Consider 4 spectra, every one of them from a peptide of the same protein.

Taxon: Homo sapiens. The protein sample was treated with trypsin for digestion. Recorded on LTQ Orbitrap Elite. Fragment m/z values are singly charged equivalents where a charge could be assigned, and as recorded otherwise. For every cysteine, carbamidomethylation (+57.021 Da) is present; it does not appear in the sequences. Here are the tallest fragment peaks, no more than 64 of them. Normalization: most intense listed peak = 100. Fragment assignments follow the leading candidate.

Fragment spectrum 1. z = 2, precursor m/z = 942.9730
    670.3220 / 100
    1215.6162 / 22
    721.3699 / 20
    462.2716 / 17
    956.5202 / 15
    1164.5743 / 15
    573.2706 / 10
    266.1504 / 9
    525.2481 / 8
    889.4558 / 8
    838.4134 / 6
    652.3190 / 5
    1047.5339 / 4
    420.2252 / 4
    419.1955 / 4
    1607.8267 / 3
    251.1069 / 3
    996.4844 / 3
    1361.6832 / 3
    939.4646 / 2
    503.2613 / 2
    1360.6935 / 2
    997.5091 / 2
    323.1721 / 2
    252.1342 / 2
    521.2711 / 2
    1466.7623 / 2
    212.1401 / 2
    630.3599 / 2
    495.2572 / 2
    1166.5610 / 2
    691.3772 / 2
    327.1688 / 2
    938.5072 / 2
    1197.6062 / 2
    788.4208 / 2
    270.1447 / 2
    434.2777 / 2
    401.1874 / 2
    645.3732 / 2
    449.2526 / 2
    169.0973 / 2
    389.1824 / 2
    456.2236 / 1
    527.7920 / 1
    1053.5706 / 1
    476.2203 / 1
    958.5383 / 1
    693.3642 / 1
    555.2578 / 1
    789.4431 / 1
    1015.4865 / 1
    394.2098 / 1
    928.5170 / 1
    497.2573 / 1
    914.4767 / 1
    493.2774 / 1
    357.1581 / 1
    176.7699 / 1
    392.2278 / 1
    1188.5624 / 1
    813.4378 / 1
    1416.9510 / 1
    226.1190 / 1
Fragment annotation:
* 251.1069 = y2
* 419.1955 = y4
* 476.2203 = y5
* 573.2706 = y6
* 670.3220 = y7
* 838.4134 = y9
* 939.4646 = y10
* 996.4844 = y11
* 1164.5743 = y13
* 1360.6935 = y15
* 357.1581 = b4
* 525.2481 = b6
* 721.3699 = b8
* 889.4558 = b10
* 1047.5339 = b12
* 1215.6162 = b14
* 1466.7623 = b17
* 401.1874 = y4-H2O
* 555.2578 = y6-H2O
* 652.3190 = y7-H2O
* 1607.8267 = y18-H2O
* 1197.6062 = b14-H2O
* 497.2573 = a6
* 169.0973 = PA internal
* 226.1190 = PAG internal
* 252.1342 = PPG internal
* 266.1504 = PPA internal
* 270.1447 = TPA internal
* 323.1721 = APPG internal
* 327.1688 = PAGT internal
* 420.2252 = PAPPG internal
* 462.2716 = PPAPV internal
* 495.2572 = PAGTPA internal
* 521.2711 = PPGPAT internal
Proposed sequence: GAMPPAPVPAGTPAPPGPATM (firm, 99%)

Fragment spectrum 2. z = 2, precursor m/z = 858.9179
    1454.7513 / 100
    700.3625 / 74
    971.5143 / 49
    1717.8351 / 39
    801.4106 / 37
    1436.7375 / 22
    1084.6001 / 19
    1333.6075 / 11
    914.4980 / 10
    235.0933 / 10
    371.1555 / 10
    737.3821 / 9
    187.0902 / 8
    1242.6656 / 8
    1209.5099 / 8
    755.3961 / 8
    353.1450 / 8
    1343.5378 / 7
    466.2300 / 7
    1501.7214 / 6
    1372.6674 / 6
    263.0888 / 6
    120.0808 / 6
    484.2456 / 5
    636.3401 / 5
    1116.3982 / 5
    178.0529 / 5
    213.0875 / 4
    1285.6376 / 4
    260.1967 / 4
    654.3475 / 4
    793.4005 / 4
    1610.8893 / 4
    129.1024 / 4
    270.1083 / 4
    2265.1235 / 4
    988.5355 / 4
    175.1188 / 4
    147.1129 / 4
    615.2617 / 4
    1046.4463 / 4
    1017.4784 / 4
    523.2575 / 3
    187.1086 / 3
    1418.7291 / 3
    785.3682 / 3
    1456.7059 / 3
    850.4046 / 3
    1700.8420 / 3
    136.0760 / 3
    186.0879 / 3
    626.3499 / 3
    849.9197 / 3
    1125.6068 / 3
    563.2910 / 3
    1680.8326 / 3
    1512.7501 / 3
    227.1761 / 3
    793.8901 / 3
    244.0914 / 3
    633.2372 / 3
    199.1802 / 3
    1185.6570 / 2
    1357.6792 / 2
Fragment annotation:
* 175.1188 = y1
* 700.3625 = y6
* 801.4106 = y7
* 914.4980 = y8
* 971.5143 = y9
* 1084.6001 = y10
* 1185.6570 = y11
* 1242.6656 = y12
* 1454.7513 = y14
* 793.4005 = y15++
* 263.0888 = b2
* 633.2372 = b6
* 1017.4784 = b10
* 1436.7375 = y14-H2O
* 235.0933 = a2
* 849.9197 = precursor-H2O++
* 850.4046 = precursor-NH3++
* 213.0875 = PD internal
* 270.1083 = PDG internal
* 371.1555 = PDGT internal
Proposed sequence: MMPDGTLGLTPPTTER (firm, 99%)

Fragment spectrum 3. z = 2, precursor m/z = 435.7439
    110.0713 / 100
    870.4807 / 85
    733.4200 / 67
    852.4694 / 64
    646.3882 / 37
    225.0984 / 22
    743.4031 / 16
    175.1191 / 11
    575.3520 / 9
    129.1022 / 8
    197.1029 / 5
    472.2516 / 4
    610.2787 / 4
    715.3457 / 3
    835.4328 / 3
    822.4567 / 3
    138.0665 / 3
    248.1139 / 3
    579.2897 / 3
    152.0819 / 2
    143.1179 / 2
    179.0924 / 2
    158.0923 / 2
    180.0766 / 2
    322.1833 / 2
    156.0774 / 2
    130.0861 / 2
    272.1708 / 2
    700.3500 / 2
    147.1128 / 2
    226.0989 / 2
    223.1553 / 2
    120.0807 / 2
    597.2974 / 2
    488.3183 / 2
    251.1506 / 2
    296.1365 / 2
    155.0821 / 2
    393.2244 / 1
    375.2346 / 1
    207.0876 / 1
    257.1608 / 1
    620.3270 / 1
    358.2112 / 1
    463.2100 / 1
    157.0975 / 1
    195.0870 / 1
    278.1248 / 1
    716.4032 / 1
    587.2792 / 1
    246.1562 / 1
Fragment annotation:
* 175.1191 = y1
* 375.2346 = y3
* 488.3183 = y4
* 575.3520 = y5
* 646.3882 = y6
* 733.4200 = y7
* 225.0984 = b2
* 296.1365 = b3
* 597.2974 = b6
* 158.0923 = y1-NH3
* 257.1608 = y2-NH3
* 358.2112 = y3-NH3
* 207.0876 = b2-H2O
* 278.1248 = b3-H2O
* 579.2897 = b6-H2O
* 197.1029 = a2
* 870.4807 = precursor
* 110.0713 = H immonium
Proposed sequence: HSASLTVR (firm, 99%)

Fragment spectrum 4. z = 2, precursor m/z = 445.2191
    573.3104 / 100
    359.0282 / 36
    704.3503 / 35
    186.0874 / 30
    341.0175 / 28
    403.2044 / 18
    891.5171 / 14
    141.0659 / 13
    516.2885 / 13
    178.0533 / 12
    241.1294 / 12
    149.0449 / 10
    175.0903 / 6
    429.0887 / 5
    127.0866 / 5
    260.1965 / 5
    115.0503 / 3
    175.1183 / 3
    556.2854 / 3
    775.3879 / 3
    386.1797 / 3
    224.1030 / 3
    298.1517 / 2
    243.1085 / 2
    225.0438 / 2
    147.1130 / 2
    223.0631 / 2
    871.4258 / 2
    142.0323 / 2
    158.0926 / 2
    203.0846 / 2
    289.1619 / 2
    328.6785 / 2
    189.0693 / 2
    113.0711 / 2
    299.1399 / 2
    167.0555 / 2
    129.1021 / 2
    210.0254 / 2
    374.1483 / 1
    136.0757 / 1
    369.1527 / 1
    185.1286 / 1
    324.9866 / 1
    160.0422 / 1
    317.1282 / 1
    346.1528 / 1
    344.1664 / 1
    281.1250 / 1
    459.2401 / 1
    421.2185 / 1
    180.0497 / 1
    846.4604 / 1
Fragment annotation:
* 175.1183 = y1
* 289.1619 = y2
* 403.2044 = y3
* 516.2885 = y4
* 573.3104 = y5
* 704.3503 = y6
* 775.3879 = y7
* 115.0503 = b2
* 186.0874 = b3
* 317.1282 = b4
* 374.1483 = b5
* 386.1797 = y3-NH3
* 556.2854 = y5-NH3
* 344.1664 = y6-NH3++
* 158.0926 = a3
* 346.1528 = a5
* 175.0903 = AM-CO internal
* 189.0693 = MG internal
* 203.0846 = AM internal
Proposed sequence: GGAMGINNR (firm, 99%)

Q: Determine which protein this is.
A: Non-POU domain-containing octamer-binding protein (NONO, Q15233).

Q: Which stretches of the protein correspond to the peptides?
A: HSASLTVR (146-153), GGAMGINNR (390-398), GAMPPAPVPAGTPAPPGPATM (399-419), MMPDGTLGLTPPTTER (419-434).

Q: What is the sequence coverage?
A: Coverage: 53 of 471 residues, 11%.